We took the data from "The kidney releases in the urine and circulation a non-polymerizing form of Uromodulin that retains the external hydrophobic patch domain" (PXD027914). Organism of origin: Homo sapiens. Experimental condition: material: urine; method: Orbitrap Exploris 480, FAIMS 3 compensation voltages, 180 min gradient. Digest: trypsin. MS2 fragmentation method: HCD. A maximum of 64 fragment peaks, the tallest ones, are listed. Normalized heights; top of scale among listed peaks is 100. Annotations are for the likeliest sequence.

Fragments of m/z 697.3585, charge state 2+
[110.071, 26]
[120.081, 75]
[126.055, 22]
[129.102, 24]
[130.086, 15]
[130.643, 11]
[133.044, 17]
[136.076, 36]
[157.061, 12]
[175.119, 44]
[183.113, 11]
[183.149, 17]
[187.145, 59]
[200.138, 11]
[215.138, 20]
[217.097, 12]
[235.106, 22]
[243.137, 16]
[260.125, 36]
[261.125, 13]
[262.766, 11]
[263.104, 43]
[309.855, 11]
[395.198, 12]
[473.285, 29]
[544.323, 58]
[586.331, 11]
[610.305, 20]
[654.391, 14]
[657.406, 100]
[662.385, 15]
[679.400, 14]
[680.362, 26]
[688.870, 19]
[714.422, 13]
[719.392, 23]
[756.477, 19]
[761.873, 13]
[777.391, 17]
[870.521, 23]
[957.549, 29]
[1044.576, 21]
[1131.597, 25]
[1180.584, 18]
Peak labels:
175.119  y1
473.285  y4
544.323  y5
657.406  y6
756.477  y7
870.521  y8
957.549  y9
1044.576  y10
263.104  b2
235.106  a2
120.081  imm(F)
Candidate: FDSSSNVLAGQLR [high, 99%]
Elemental formula: C59H96N18O21 | Theoretical neutral mass: 1392.6997 Da | Precursor mass error: +1.9 ppm | Matched intensity: 43% | From protein: Nicotinate phosphoribosyltransferase (NAPRT, Q6XQN6) | Observed mass: 1392.702 Da | Stretches of unproven order: F1-D2, G10-L12